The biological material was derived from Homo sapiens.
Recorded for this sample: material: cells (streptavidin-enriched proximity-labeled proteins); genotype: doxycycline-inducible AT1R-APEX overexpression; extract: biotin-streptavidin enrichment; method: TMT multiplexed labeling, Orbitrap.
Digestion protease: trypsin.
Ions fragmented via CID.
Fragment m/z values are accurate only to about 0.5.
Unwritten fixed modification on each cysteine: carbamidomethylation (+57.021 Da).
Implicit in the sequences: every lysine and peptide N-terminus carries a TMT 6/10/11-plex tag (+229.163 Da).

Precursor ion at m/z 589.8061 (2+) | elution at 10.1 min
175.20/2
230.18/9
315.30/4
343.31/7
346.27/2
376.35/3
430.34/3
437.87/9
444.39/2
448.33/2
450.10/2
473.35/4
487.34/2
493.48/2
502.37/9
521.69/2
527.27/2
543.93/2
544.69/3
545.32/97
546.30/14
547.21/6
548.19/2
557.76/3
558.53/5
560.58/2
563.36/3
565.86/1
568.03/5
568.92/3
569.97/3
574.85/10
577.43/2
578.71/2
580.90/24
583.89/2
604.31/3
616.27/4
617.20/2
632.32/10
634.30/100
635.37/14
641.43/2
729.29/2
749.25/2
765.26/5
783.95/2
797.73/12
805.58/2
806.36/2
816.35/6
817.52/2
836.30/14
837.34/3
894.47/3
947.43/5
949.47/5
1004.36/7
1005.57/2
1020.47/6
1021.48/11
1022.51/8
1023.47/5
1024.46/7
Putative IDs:
* LSDSPSMGR [very strong]
Formula: C45[13C]4H84N13[15N]O17S; Calculated mass: 1177.5964 Da; Share of listed intensity explained: 65%; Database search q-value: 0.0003; Precursor neutral mass: 1177.598 Da; Order taken from the database: none
Annotation:
634.30	y6
545.32	b3
580.90	precursor-18^2+
836.30	y8
635.37	y6 iso1
546.30	b3 iso1
632.32	b4
1004.36	b8
343.31	b1
816.35	b6
947.43	b7
616.27	y6-18
315.30	a1
604.31	a4
430.34	b2
837.34	y8 iso1
817.52	b6 iso1
749.25	y7
527.27	b3-18
175.20	y1
729.29	b5